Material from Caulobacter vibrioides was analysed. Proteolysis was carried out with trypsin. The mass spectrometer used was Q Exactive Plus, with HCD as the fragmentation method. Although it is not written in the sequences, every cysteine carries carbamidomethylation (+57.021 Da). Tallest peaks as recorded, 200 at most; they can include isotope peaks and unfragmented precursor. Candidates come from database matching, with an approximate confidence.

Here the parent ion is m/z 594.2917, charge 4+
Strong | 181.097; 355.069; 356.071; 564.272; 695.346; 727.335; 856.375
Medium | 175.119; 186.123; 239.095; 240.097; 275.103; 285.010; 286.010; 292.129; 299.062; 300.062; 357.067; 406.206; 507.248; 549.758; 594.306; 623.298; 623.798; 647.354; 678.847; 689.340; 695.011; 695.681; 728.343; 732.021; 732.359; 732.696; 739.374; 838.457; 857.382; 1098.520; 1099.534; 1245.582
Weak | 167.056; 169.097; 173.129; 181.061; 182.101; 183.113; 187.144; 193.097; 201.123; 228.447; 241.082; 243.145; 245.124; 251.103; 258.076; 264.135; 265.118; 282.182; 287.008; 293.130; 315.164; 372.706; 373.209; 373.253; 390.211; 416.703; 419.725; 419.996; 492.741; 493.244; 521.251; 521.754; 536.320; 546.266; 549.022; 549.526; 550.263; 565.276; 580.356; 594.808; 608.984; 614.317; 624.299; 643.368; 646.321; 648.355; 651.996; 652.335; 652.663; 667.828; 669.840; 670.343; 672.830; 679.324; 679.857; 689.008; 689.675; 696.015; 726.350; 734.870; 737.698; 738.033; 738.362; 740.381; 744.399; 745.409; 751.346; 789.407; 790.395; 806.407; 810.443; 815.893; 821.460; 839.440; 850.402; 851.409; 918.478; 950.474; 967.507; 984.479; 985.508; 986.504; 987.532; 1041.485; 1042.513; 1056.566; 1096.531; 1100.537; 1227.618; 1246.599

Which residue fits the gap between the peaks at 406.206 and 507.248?
The residue matching the gap of 101.042 is threonine (T), residue mass 101.048.

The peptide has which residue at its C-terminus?
Arginine [R].

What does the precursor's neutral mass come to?
The expression (m/z − 1.00728) × 4 evaluates to 2373.138 Da.

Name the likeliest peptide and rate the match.
YQEEGRPAVVFGGKEYGTGSSR
Posterior probability: 0.99

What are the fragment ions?
175.119 y1; 406.206 y4; 507.248 y5; 564.272 y6; 727.335 y7; 856.375 y8; 984.479 y9; 492.741 y9++; 1041.485 y10; 521.251 y10++; 1098.520 y11; 549.758 y11++; 1245.582 y12; 623.298 y12++; 672.830 y13++; 806.407 y16++; 608.984 y18+++; 651.996 y19+++; 695.011 y20+++; 737.698 y21+++; 292.129 b2; 245.124 y2-NH3; 546.266 y6-H2O; 275.103 b2-NH3; 815.893 b15-NH3++; 264.135 a2; 243.145 internal GGK; 315.164 internal GKE; 390.211 internal FGGK; 293.130 b2 isotope; 493.244 y9++ isotope; 521.754 y10++ isotope; 550.263 y11++ isotope; 565.276 y6 isotope; 623.798 y12++ isotope; 624.299 y12++ 2nd isotope; 652.335 y19+++ isotope; 695.346 y20+++ isotope; 695.681 y20+++ 2nd isotope; 696.015 y20+++ 3rd isotope; 728.343 y7 isotope; 738.033 y21+++ isotope; 738.362 y21+++ 2nd isotope; 857.382 y8 isotope